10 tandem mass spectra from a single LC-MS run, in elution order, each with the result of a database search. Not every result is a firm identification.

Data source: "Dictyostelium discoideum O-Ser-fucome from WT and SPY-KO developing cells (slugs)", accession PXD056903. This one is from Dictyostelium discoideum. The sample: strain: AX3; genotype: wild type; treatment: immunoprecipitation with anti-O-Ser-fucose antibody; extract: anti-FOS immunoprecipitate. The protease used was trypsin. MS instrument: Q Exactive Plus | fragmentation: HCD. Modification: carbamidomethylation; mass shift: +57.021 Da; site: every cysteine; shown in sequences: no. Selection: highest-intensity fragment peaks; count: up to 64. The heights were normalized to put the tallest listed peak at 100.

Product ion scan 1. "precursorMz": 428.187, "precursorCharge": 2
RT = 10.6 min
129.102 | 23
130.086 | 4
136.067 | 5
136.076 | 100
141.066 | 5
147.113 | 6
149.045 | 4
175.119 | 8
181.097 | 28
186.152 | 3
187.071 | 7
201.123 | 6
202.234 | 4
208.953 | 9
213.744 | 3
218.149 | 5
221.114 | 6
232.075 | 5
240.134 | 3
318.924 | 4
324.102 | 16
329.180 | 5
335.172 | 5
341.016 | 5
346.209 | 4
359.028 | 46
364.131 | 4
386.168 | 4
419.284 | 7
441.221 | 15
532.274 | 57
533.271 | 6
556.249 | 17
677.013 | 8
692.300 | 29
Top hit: YCADQAK - 0.85
PTMs: only the fixed ones
Share of listed intensity explained: 58%
Organism: Dictyostelium discoideum
Order taken from the database: A3-D4
Peak identities: 136.076 -> immonium Y | 532.274 -> y(5) | 692.300 -> y(6) | 129.102 -> y(1)-H2O | 324.102 -> b(2) | 187.071 -> internal AD | 201.123 -> y(2)-NH3 | 147.113 -> y(1) | 329.180 -> y(3)-NH3 | 218.149 -> y(2) | 232.075 -> internal CA | 130.086 -> y(1)-NH3 | 346.209 -> y(3) | 386.168 -> internal ADQA

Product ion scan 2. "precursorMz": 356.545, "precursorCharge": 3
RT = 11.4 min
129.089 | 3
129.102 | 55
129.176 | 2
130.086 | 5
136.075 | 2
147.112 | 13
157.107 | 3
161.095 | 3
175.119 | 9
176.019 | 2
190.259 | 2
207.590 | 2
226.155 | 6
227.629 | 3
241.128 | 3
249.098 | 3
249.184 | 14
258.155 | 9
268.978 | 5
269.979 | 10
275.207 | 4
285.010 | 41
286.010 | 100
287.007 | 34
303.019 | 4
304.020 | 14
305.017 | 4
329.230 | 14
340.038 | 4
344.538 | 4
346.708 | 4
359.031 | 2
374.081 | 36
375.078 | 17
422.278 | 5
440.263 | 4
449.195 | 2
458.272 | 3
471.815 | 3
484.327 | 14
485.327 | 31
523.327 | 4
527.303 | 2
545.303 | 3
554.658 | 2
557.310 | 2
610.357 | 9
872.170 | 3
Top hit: RTVTSTFKK - 0.90
PTMs: none
Share of listed intensity explained: 25%
Organism: Dictyostelium discoideum
Order taken from the database: R1-T2, V3-T4
Peak identities: 129.102 -> y(1)-H2O | 329.230 -> a(3) | 147.112 -> y(1) | 258.155 -> b(2) | 610.357 -> y(5) | 130.086 -> y(1)-NH3 | 422.278 -> y(3) | 523.327 -> y(4) | 275.207 -> y(2) | 440.263 -> b(4)-H2O | 458.272 -> b(4) | 545.303 -> b(5) | 241.128 -> b(2)-NH3

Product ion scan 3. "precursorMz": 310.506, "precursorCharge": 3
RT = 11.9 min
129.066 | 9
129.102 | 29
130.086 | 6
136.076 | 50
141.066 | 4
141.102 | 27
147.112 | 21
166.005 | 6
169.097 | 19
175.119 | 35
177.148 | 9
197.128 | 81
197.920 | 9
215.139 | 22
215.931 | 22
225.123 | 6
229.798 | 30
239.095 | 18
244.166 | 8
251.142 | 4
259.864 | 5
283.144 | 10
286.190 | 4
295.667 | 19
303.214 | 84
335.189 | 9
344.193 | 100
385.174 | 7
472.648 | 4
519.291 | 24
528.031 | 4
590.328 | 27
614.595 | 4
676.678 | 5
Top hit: ELPATDKR - 0.95
PTMs: none
Share of listed intensity explained: 58%
Organism: Dictyostelium discoideum
Order taken from the database: E1-L2, T5-D6
Peak identities: 344.193 -> y(6)²⁺ | 303.214 -> y(2) | 175.119 -> y(1) | 229.798 -> y(6)³⁺ | 141.102 -> internal PA-CO | 590.328 -> y(5) | 519.291 -> y(4) | 215.139 -> a(2) | 169.097 -> internal PA | 295.667 -> y(5)²⁺ | 335.189 -> y(6)-H2O²⁺ | 385.174 -> internal PATD | 225.123 -> b(2)-H2O | 286.190 -> y(2)-NH3 | 251.142 -> y(4)-H2O²⁺

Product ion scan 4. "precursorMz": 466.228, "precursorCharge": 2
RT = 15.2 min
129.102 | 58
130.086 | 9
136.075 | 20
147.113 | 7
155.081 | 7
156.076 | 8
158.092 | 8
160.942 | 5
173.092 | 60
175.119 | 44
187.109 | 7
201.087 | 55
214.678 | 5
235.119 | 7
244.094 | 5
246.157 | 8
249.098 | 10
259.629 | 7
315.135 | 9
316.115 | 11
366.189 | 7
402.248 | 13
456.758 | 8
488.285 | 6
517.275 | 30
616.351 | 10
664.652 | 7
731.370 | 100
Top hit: AEDVDQVR - 0.85
PTMs: none
Share of listed intensity explained: 65%
Organism: Dictyostelium discoideum
Order taken from the database: A1-E2, Q6-V7
Peak identities: 731.370 -> y(6) | 173.092 -> a(2) | 201.087 -> b(2) | 175.119 -> y(1) | 517.275 -> y(4) | 402.248 -> y(3) | 316.115 -> b(3) | 616.351 -> y(5) | 158.092 -> y(1)-NH3 | 366.189 -> y(6)²⁺ | 244.094 -> internal DQ

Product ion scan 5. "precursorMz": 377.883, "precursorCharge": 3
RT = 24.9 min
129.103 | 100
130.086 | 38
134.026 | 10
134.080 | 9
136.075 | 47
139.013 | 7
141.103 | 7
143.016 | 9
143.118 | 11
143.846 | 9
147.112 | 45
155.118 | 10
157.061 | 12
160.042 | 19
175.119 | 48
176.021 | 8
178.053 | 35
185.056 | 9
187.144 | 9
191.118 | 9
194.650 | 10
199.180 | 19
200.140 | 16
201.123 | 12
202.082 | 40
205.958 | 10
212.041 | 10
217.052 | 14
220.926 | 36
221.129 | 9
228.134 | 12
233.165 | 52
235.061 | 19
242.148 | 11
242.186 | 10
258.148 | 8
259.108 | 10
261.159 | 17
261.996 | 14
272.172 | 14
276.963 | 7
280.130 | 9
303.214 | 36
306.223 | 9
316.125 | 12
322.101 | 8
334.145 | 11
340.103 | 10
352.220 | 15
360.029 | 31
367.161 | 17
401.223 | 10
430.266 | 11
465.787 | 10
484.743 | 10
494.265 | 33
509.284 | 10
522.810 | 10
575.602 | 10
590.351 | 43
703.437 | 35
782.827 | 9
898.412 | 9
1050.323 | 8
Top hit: SNNILSDIKK - 0.95
PTMs: none
Share of listed intensity explained: 31%
Organism: Dictyostelium discoideum
Order taken from the database: S6-D7, I8-K9
Peak identities: 129.103 -> y(1)-H2O | 147.112 -> y(1) | 590.351 -> y(5) | 202.082 -> b(2) | 130.086 -> y(1)-NH3 | 703.437 -> y(6) | 352.220 -> y(6)²⁺ | 316.125 -> b(3) | 522.810 -> y(9)²⁺ | 465.787 -> y(8)²⁺ | 194.650 -> y(3)²⁺ | 185.056 -> b(2)-NH3

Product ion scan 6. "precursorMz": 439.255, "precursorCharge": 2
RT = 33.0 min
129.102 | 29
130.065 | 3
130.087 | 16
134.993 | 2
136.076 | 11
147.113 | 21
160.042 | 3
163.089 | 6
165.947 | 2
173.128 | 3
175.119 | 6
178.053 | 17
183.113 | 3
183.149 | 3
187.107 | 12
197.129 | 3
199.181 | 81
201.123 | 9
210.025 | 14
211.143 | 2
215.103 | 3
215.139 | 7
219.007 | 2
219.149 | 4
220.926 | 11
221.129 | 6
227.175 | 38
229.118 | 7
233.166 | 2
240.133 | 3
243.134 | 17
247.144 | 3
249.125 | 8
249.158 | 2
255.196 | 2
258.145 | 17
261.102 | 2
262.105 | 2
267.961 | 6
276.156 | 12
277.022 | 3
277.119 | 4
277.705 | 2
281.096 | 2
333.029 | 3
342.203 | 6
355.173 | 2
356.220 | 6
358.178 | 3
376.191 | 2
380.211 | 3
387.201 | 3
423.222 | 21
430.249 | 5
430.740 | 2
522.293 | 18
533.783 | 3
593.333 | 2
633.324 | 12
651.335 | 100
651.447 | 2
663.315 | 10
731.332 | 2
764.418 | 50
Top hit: ILEVFEK - 0.95
PTMs: none
Share of listed intensity explained: 74%
Order taken from the database: none
Peak identities: 651.335 -> y(5) | 199.181 -> a(2) | 764.418 -> y(6) | 227.175 -> b(2) | 129.102 -> y(1)-H2O | 147.113 -> y(1) | 423.222 -> y(3) | 522.293 -> y(4) | 258.145 -> y(2)-H2O | 243.134 -> internal LE | 130.087 -> y(1)-NH3 | 633.324 -> y(5)-H2O | 276.156 -> y(2) | 201.123 -> internal EV-CO | 249.125 -> internal FE-CO | 229.118 -> internal EV | 215.139 -> internal LE-CO | 342.203 -> internal LEV | 356.220 -> b(3) | 430.249 -> precursor-H2O²⁺ | 219.149 -> internal VF-CO | 277.119 -> internal FE | 247.144 -> internal VF | 430.740 -> precursor-NH3²⁺

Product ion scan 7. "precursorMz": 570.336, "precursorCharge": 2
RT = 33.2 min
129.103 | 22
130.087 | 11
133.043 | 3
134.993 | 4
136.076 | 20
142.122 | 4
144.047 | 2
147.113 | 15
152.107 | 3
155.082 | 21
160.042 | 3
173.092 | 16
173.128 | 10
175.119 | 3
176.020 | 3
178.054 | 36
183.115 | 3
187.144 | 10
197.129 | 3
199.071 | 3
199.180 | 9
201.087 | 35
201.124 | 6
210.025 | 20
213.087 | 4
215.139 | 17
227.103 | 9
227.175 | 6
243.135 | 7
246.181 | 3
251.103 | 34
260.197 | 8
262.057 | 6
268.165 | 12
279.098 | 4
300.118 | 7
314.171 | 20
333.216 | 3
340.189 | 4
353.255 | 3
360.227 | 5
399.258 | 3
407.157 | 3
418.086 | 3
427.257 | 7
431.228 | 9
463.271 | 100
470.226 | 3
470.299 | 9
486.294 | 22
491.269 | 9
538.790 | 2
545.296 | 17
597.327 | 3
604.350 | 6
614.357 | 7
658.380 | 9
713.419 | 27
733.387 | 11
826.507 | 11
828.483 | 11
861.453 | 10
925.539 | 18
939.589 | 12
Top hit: LTPGILPDSVK - 0.95
PTMs: none
Share of listed intensity explained: 36%
Order taken from the database: L1-T2, G4-I5, P7-D8
Peak identities: 463.271 -> y(9)²⁺ | 129.103 -> y(1)-H2O | 925.539 -> y(9) | 545.296 -> y(5) | 215.139 -> b(2) | 147.113 -> y(1) | 268.165 -> internal PGI | 130.087 -> y(1)-NH3 | 828.483 -> y(8) | 187.144 -> a(2) | 658.380 -> y(6) | 300.118 -> internal PDS | 197.129 -> b(2)-H2O | 246.181 -> y(2) | 333.216 -> y(3)
Likely also present: DYQELMNVK [z=2] - 279.098 -> b(2) | 360.227 -> y(3) | 407.157 -> b(3) | 491.269 -> y(4) | 604.350 -> y(5) | 733.387 -> y(6) | 861.453 -> y(7)

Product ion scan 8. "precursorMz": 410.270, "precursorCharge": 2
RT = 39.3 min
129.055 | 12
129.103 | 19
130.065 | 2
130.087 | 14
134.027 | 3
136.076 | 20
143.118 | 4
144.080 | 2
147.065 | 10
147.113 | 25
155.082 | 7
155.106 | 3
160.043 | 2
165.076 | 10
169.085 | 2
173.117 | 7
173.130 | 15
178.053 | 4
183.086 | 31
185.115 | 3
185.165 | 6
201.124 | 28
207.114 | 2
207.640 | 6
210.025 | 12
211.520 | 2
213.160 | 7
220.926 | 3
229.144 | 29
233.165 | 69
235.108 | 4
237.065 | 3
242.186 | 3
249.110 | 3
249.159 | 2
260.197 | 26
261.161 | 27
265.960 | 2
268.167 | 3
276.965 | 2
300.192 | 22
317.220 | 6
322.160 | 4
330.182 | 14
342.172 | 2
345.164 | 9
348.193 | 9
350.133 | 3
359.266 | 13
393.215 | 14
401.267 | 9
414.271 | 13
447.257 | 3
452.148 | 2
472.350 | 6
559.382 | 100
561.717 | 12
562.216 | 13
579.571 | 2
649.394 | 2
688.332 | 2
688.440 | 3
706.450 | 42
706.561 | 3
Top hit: LFSIVLK - 0.95
PTMs: none
Share of listed intensity explained: 62%
Order taken from the database: none
Peak identities: 559.382 -> y(5) | 233.165 -> a(2) | 706.450 -> y(6) | 201.124 -> internal SI | 261.161 -> b(2) | 260.197 -> y(2) | 147.113 -> y(1) | 300.192 -> internal SIV | 129.103 -> y(1)-H2O | 173.130 -> internal SI-CO | 330.182 -> b(3)-H2O | 130.087 -> y(1)-NH3 | 359.266 -> y(3) | 401.267 -> precursor-H2O²⁺ | 348.193 -> b(3) | 213.160 -> internal IV | 185.165 -> internal IV-CO | 472.350 -> y(4) | 235.108 -> internal FS | 242.186 -> y(2)-H2O | 447.257 -> internal FSIV | 688.440 -> y(6)-H2O | 207.114 -> internal FS-CO

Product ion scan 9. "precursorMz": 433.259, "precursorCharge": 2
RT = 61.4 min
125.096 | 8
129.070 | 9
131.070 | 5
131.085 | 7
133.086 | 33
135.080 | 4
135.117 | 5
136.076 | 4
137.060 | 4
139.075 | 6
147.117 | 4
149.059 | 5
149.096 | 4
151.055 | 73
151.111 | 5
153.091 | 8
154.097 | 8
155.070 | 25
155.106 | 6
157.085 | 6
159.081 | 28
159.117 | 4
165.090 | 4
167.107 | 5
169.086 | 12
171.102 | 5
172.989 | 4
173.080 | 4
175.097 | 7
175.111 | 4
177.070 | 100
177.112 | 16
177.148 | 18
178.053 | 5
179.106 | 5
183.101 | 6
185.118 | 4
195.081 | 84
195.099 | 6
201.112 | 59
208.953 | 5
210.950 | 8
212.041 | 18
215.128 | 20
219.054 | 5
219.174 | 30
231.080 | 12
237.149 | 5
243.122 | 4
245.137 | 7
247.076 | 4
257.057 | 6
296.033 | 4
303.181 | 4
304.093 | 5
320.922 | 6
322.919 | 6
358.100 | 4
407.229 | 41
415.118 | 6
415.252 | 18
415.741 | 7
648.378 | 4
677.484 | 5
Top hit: unidentified

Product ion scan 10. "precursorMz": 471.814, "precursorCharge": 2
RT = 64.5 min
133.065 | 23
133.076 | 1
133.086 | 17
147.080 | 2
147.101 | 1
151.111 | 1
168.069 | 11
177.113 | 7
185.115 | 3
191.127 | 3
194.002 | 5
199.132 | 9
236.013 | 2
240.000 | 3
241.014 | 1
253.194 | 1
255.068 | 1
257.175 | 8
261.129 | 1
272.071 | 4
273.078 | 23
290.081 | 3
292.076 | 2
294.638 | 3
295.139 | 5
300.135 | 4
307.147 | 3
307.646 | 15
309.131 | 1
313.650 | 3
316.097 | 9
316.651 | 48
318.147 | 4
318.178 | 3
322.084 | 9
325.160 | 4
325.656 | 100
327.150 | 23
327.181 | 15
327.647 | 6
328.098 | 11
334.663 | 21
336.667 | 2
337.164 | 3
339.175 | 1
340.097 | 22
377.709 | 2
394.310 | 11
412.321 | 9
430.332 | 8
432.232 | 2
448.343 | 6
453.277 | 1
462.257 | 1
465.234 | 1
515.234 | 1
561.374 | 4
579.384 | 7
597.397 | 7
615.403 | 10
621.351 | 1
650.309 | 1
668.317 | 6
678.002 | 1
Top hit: no confident match